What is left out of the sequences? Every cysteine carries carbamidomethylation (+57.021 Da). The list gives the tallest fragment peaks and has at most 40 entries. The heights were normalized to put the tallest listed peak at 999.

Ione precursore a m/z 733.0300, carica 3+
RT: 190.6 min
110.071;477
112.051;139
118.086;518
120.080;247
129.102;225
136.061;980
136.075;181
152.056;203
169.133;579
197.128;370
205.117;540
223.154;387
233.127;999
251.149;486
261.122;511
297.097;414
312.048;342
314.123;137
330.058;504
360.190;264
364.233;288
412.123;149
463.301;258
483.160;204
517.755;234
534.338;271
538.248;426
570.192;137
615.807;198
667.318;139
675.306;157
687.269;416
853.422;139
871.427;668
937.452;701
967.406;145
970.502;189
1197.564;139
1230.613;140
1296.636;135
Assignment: HIIVACEGSPYVPVHFDASV
Assignment confidence: 99%
Mods: only the fixed ones; Chemical formula: C100H149N25O29S; Intensity explained: 62%; Protein: Ribonuclease pancreatic (RNASE1, P07998); Position in protein: 133-152; Species: Homo sapiens
Peak labels: 110.071 = Imm-H | 118.086 = y1 | 120.080 = Imm-F | 136.075 = Imm-Y | 169.133 = internal VP-CO | 197.128 = internal VP | 205.117 = y2 | 223.154 = a2 | 233.127 = internal PY-CO | 251.149 = b2 | 261.122 = internal PY | 360.190 = internal PYV | 364.233 = b3 | 463.301 = b4 | 534.338 = b5 | 538.248 = y5 | 615.807 = y11 2+ | 667.318 = internal PVHFDA | 675.306 = y6 | 853.422 = y8-H2O | 871.427 = y8 | 970.502 = y9 | 1230.613 = y11

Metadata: The sample was obtained from Homo sapiens. Fragmentation was carried out by HCD.